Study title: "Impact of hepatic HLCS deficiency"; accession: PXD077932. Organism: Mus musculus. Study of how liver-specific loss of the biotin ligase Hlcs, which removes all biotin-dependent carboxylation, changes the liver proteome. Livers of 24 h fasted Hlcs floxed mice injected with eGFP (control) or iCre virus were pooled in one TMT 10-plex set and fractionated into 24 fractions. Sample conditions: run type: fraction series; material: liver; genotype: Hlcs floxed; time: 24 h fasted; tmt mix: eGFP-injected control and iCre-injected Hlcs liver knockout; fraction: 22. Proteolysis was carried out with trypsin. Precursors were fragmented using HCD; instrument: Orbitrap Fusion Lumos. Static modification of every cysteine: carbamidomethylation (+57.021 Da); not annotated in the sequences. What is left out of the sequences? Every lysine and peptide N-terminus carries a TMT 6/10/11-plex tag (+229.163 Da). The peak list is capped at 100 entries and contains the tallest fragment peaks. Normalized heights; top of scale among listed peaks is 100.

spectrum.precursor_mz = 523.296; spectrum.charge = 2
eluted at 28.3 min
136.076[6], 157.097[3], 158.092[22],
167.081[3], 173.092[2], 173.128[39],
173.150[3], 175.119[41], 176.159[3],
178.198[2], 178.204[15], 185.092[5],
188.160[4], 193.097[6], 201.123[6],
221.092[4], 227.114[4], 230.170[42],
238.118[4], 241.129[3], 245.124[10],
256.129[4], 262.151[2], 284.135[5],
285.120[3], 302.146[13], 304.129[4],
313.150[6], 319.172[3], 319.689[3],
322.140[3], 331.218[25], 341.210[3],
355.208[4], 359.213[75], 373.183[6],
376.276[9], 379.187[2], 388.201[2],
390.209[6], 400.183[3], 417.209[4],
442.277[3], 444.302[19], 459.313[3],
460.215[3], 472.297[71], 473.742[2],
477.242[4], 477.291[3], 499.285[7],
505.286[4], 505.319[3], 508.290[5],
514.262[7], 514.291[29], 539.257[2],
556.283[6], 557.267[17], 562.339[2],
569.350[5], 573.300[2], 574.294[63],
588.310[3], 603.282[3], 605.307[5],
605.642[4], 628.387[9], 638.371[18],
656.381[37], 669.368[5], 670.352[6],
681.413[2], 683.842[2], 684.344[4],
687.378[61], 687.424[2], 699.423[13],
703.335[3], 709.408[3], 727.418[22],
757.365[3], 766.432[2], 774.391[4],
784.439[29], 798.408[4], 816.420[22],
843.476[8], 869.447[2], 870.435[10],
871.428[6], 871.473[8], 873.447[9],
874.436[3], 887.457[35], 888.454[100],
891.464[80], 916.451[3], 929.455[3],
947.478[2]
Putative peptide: ELPSAGSR
Reliability: 99%
Mods: only the fixed ones
Elemental formula: C41[13C]4H77N12[15N]O15
Calculated monoisotopic mass: 1044.5767 Da
Share of listed intensity explained: 59%
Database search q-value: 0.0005
Protein's organism: Mus musculus
Measured neutral mass: 1044.577 Da
Order not fixed by the main ion series: none
Identified fragments:
  175.12 y1
  262.15 y2
  319.17 y3
  390.21 y4
  477.24 y5
  574.29 y6
  687.38 y7
  359.21 b1
  472.30 b2
  569.35 b3
  656.38 b4
  727.42 b5
  784.44 b6
  871.47 b7
  158.09 y1-NH3
  245.12 y2-NH3
  302.15 y3-NH3
  373.18 y4-NH3
  460.22 y5-NH3
  556.28 y6-H2O
  557.27 y6-NH3
  669.37 y7-H2O
  670.35 y7-NH3
  638.37 b4-H2O
  709.41 b5-H2O
  766.43 b6-H2O
  331.22 a1
  444.30 a2
  628.39 a4
  699.42 a5
  843.48 a7
  514.29 parent-H2O^2
  157.10 int(PS-CO)
  167.08 int(PS-H2O)
  185.09 int(PS)
  238.12 int(PSA-H2O)
  256.13 int(PSA)
  313.15 int(PSAG)
  400.18 int(PSAGS)
  230.17 whole tag